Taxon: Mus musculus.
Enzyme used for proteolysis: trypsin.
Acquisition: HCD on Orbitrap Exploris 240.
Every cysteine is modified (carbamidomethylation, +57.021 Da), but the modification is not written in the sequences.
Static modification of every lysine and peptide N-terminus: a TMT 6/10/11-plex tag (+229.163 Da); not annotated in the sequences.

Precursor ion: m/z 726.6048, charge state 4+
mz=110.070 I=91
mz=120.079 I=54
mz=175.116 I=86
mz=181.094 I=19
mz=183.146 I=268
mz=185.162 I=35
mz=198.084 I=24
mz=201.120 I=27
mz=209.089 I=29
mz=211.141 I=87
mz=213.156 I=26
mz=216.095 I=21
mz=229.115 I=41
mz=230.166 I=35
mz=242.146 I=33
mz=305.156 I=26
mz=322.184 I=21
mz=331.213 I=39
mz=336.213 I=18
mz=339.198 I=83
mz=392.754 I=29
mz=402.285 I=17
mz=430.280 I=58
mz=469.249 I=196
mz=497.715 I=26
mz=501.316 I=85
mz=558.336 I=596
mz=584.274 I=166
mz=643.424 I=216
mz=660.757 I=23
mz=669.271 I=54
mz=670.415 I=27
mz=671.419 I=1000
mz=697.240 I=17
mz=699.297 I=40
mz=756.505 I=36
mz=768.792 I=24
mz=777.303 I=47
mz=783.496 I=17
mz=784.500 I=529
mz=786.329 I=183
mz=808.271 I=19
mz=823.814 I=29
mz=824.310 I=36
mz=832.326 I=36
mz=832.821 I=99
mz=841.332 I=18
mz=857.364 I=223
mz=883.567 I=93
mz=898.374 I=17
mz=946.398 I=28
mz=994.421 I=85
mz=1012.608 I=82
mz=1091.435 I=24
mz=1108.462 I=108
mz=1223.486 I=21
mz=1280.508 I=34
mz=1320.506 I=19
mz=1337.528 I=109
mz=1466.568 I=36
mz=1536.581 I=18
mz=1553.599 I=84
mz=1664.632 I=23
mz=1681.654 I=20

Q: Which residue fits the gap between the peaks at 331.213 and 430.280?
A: Difference 99.067, in line with valine (V) (residue mass 99.068).

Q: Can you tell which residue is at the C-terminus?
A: Arginine, written R.

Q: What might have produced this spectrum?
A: TVAGIIVEPIQSEGGDNHASDDFFR
Match probability: 99%

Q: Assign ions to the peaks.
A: 110.070 [Imm-H], 120.079 [Imm-F], 175.116 [y1], 183.146 [internal-PI-28], 185.162 [internal-IV-28], 198.084 [internal-QS-18], 201.120 [internal-VE-28], 211.141 [internal-PI], 213.156 [internal-IV], 216.095 [internal-QS], 229.115 [internal-VE], 230.166 [intact tag], 242.146 [internal-IQ], 305.156 [y2-17], 322.184 [y2], 331.213 [b1], 339.198 [internal-PIQ], 402.285 [a2], 430.280 [b2], 469.249 [y3], 497.715 [y8^2], 501.316 [b3], 558.336 [b4], 584.274 [y4], 643.424 [a5], 660.757 [y12-17^2], 669.271 [y12^2], 671.419 [b5], 699.297 [y5], 756.505 [a6], 768.792 [y14-17^2], 777.303 [y14^2], 784.500 [b6], 786.329 [y6], 832.326 [y15-18^2], 832.821 [y15-17^2], 841.332 [y15^2], 857.364 [y7], 883.567 [b7], 946.398 [y17^2], 994.421 [y8], 1012.608 [b8], 1091.435 [y9-17], 1108.462 [y9], 1223.486 [y10], 1280.508 [y11], 1320.506 [y12-17], 1337.528 [y12], 1466.568 [y13], 1536.581 [y14-17], 1553.599 [y14], 1664.632 [y15-17], 1681.654 [y15]